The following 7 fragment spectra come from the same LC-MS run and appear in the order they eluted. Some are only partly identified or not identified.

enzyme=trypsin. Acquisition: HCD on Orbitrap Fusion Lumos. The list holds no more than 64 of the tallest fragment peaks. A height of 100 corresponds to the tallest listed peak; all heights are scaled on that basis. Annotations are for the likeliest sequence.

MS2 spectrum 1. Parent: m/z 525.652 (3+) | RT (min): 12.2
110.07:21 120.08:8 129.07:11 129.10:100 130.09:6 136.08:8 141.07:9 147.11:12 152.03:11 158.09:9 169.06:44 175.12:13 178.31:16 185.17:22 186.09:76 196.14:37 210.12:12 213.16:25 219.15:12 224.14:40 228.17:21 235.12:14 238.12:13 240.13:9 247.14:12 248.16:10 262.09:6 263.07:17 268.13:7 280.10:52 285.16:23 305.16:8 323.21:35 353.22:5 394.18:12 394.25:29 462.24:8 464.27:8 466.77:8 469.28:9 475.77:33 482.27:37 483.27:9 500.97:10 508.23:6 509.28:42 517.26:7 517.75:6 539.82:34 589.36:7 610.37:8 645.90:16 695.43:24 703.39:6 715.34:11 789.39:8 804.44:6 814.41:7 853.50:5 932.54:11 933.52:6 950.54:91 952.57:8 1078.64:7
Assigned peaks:
  147.11 y1 +K
  248.16 y2 +T
  482.27 y4 +PH
  610.37 y5 +K
  589.36 y11(2+)
  645.90 y12(2+) +L
  695.43 y13(2+) +V
  186.09 b2 +GQ
  285.16 b3 +V
  469.28 b5 +LA
  129.10 y1-H2O
  130.09 y1-NH3
  353.22 y6-H2O(2+)
  169.06 b2-NH3
  268.13 b3-NH3
  158.09 a2
  110.07 imm H
First choice: GQVLAK[Methyl]PGSIKPHTK
Confidence: 80%

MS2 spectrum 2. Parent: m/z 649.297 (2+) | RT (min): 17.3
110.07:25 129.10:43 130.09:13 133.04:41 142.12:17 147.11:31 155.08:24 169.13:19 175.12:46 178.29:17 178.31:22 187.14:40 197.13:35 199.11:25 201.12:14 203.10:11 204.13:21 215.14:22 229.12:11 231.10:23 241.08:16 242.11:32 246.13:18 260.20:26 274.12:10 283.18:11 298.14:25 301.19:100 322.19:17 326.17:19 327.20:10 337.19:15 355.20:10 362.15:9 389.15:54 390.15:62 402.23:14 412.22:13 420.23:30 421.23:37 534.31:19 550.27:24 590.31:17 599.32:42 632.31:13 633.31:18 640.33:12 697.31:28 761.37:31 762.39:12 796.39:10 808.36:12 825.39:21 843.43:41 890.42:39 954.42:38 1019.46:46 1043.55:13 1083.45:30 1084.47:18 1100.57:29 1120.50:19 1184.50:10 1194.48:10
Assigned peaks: no ion series assigned
First choice: unidentified

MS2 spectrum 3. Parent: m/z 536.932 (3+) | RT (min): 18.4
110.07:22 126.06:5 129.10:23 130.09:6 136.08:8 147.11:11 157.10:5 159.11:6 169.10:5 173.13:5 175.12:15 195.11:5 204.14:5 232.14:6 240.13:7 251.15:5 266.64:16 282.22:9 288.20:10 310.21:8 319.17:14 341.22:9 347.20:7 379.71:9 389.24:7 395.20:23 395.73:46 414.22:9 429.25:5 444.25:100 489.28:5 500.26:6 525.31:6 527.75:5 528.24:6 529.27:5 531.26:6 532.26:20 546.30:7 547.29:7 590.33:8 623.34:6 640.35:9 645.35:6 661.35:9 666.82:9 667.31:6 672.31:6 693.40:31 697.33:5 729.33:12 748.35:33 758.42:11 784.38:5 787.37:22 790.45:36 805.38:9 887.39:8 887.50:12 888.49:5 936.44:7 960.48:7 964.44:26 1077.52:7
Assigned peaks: no ion series assigned
First choice: no peptide assigned

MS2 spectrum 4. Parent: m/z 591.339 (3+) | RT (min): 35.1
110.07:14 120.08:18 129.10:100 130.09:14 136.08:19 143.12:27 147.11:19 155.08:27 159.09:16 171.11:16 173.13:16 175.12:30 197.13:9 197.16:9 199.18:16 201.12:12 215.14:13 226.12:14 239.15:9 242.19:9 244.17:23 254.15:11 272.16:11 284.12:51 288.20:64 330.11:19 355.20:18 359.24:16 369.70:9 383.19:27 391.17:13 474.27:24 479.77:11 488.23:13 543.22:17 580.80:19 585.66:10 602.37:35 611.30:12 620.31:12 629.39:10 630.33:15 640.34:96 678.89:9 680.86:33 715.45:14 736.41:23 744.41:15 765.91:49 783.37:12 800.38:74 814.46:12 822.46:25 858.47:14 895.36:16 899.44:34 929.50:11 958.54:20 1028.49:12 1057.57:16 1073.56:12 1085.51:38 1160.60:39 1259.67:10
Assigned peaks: no ion series assigned
First choice: unidentified

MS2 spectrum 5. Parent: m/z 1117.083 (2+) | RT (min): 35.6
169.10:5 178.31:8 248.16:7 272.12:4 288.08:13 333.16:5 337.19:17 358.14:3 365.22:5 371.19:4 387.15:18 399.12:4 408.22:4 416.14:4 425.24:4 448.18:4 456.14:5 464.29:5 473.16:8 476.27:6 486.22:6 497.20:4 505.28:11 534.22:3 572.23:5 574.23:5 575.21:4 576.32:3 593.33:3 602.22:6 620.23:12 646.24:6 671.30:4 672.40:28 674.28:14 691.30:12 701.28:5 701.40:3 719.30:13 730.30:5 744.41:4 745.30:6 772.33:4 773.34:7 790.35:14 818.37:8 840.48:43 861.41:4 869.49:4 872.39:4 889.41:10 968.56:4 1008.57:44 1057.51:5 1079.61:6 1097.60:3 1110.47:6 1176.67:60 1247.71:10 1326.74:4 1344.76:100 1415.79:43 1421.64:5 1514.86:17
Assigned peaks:
  248.16 y2 +TK
  476.27 y4 +VE
  672.40 y6 +PV
  840.48 y8 +PA
  1008.57 y10 +PA
  1079.61 y11 +A
  1176.67 y12 +P
  1247.71 y13 +A
  1344.76 y14 +P
  1415.79 y15 +A
  1514.86 y16 +V
  333.16 b3 +FGQ
  448.18 b4 +D
  620.23 b5 +D[Carbamidomethyl]
  719.30 b6 +V
  818.37 b7 +V
  889.41 b8 +A
  1326.74 y14-H2O
  602.22 b5-H2O
  872.39 b8-NH3
  691.30 a6
  861.41 a8
  169.10 int(AP)
  272.12 int(D[Carbamidomethyl]V)
  288.08 int(DD[Carbamidomethyl])
  337.19 int(APAP)
  365.22 int(PAPV)
  371.19 int(D[Carbamidomethyl]VV)
  387.15 int(DD[Carbamidomethyl]V)
  416.14 int(QDD[Carbamidomethyl])
  425.24 int(PVVE)
  464.29 int(PAPVV)
  473.16 int(GQDD[Carbamidomethyl])
  486.22 int(DD[Carbamidomethyl]VV)
  505.28 int(PAPAPA)
  593.33 int(PAPVVE)
First choice: FGQDD[Carbamidomethyl]VVAPAPAPAPAPVVETK
Confidence: 70%

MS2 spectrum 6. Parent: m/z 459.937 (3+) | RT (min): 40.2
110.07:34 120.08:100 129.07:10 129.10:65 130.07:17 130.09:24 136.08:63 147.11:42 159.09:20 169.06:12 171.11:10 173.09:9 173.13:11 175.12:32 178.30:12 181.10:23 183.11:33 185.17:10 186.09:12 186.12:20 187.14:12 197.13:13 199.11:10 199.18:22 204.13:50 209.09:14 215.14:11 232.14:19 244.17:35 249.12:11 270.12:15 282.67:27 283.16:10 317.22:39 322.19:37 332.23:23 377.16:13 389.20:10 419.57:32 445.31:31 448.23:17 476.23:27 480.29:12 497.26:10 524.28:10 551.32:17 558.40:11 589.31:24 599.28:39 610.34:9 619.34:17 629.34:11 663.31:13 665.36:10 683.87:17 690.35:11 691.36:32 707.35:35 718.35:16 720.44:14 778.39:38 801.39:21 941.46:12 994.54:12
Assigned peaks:
  147.11 y1 +K
  317.22 y3 +GL
  445.31 y4 +K
  558.40 y5 +L
  129.10 y1-H2O
  130.09 y1-NH3
  801.39 b8-H2O
  120.08 imm F
First choice: GTFPSELSLKGLK as its M+1 isotope
Confidence: 60%

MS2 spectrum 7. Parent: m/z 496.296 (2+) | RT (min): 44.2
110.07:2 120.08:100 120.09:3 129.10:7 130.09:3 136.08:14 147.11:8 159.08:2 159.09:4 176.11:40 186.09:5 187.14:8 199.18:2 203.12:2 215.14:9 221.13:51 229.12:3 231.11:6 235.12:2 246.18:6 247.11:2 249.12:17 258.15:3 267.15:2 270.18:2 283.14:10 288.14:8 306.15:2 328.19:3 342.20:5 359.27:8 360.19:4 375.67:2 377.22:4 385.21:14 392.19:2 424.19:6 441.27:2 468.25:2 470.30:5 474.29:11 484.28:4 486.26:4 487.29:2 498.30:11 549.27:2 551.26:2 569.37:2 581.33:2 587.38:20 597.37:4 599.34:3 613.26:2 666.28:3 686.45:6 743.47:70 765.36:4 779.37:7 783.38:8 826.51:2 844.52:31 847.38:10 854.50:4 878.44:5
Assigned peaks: no ion series assigned
First choice: unassigned